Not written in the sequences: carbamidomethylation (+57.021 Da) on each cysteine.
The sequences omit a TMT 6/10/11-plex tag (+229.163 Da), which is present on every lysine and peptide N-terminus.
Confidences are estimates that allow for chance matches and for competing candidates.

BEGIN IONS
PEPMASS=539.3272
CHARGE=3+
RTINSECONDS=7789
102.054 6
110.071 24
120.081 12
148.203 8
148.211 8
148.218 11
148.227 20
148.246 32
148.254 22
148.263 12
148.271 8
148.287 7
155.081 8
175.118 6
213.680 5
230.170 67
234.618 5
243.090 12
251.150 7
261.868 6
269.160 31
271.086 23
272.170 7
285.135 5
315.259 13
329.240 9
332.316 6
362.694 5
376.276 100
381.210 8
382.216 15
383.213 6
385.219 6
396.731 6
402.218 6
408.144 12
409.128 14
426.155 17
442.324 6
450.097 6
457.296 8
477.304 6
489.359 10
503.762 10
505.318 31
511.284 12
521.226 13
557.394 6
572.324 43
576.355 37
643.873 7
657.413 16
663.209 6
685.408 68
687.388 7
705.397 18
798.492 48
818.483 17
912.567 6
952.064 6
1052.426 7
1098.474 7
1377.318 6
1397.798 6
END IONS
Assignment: VENLLLEAEK, 99%
Modifications: only the fixed ones | Formula: C67[13C]8H128N14[15N]2O22 | Calculated mass: 1614.9598 Da | Intensity explained: 47% | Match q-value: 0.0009 | From protein: Rho-associated protein kinase 2 (ROCK2, A0ABI7XUY4) | Position in protein: 750-759 | Species: Felis catus | Measured neutral mass: 1614.960 Da
What each peak is:
y1	376.276
y2	505.318
y3	576.355
y4	705.397
y5	818.483
b1	329.240
b3	572.324
b4	685.408
b5	798.492
y4-18	687.388
a4	657.413
immonium E	102.054
cleaved tag	230.170

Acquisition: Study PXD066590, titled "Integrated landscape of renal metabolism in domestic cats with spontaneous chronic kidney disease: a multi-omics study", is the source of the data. The sample is from Felis catus. The protein sample was treated with trypsin for digestion. Mass spectrometer used: Orbitrap Fusion Lumos.